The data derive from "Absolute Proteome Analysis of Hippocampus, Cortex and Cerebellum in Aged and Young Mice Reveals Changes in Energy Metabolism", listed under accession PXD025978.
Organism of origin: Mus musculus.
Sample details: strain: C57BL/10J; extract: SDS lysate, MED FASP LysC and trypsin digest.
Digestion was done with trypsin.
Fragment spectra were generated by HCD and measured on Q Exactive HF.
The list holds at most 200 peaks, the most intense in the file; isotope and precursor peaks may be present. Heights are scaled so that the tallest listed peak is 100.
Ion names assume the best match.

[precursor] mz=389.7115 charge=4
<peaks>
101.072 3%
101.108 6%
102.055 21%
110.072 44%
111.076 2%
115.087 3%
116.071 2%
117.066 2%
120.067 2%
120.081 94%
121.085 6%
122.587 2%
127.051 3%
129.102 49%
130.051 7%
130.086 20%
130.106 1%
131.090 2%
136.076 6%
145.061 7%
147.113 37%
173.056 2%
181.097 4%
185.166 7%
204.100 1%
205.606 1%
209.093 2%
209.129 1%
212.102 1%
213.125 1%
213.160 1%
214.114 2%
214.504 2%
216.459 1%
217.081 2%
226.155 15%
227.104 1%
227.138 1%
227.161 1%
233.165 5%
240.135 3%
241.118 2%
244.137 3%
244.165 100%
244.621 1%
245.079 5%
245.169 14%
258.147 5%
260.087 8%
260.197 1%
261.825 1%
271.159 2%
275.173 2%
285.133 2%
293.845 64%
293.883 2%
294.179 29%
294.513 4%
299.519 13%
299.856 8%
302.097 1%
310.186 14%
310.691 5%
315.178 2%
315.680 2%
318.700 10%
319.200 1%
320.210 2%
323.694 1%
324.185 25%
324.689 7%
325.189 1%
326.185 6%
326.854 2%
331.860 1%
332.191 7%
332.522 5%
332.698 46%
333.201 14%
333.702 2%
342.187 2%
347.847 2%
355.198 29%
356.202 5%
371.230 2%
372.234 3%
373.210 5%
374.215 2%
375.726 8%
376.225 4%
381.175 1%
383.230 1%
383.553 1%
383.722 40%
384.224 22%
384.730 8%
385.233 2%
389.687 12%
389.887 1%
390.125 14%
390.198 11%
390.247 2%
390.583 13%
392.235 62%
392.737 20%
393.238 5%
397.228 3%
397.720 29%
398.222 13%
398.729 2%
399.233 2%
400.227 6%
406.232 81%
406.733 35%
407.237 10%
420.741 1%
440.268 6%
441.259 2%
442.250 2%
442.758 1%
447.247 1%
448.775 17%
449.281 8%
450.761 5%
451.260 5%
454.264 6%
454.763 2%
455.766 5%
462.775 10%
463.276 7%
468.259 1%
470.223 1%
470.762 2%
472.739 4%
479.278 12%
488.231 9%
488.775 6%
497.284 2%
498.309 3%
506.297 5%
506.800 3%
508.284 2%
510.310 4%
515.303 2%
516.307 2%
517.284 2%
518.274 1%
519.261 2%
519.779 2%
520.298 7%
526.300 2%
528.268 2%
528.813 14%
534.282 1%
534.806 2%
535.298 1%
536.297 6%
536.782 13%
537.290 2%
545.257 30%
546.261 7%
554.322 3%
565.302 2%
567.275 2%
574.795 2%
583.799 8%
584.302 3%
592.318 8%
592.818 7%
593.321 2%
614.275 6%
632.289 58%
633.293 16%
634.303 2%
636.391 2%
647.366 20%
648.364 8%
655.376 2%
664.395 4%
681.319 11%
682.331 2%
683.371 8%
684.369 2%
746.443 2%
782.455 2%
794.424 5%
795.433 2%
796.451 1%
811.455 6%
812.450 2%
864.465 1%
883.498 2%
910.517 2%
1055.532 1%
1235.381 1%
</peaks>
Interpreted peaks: 147.113 y1 +K, 244.165 y2 +P, 122.587 y2^2, 373.210 y3 +E, 488.231 y4 +D, 244.621 y4^2, 545.257 y5 +G, 632.289 y6 +S, 258.147 b2 +KE, 371.230 b3 +L, 664.395 b5 +RH, 332.698 b5^2, 811.455 b6 +F, 406.232 b6^2, 271.159 b6^3, 462.775 b7^2 +I, 506.297 b8^2 +S, 534.806 b9^2 +G, 592.318 b10^2 +D, 129.102 y1-H2O, 130.086 y1-NH3, 226.155 y2-H2O, 227.138 y2-NH3, 355.198 y3-H2O, 470.223 y4-H2O, 614.275 y6-H2O, 240.135 b2-H2O, 241.118 b2-NH3, 510.310 b4-NH3, 647.366 b5-NH3, 323.694 b5-H2O^2, 324.185 b5-NH3^2, 794.424 b6-NH3, 397.228 b6-H2O^2, 397.720 b6-NH3^2, 454.264 b7-NH3^2, 497.284 b8-H2O^2, 583.799 b10-NH3^2, 101.108 a1, 636.391 a5, 117.066 internal SG-CO, 127.051 internal SG-H2O, 145.061 internal SG, 173.056 internal GD, 209.093 internal EP-H2O, 217.081 internal DE-CO, 227.104 internal EP, 245.079 internal DE, 260.087 internal SGD, 285.133 internal HF, 302.097 internal GDE, 398.222 internal HFI, 399.233 internal ELR, 536.297 internal ELRH, 554.322 internal LRHF, 102.055 imm E, 110.072 imm H, 120.081 imm F, 111.076 imm H iso1, 121.085 imm F iso1, 130.106 y1-H2O iso1, 131.090 y1-NH3 iso1, 227.161 y2-H2O iso1, 245.169 y2 iso1, 324.689 b5-NH3^2 iso1, 325.189 b5-NH3^2 iso2, 333.201 b5^2 iso1, 333.702 b5^2 iso2, 356.202 y3-H2O iso1, 374.215 y3 iso1, 406.733 b6^2 iso1, 407.237 b6^2 iso2, 454.763 b7-NH3^2 iso1, 463.276 b7^2 iso1, 506.800 b8^2 iso1, 546.261 y5 iso1, 584.302 b10-NH3^2 iso1, 592.818 b10^2 iso1, 593.321 b10^2 iso2, 633.293 y6 iso1, 648.364 b5-NH3 iso1, 795.433 b6-NH3 iso1
Best match: KELRHFISGDEPK, probability 0.99
Mods: none
Chemical formula: C69H110N20O21
Mass error: +0.9 ppm
Matched intensity: 61%
Taxon: Mus musculus
Neutral mass: 1554.817 Da
Residues the ladder does not order: K1-E2, R4-H5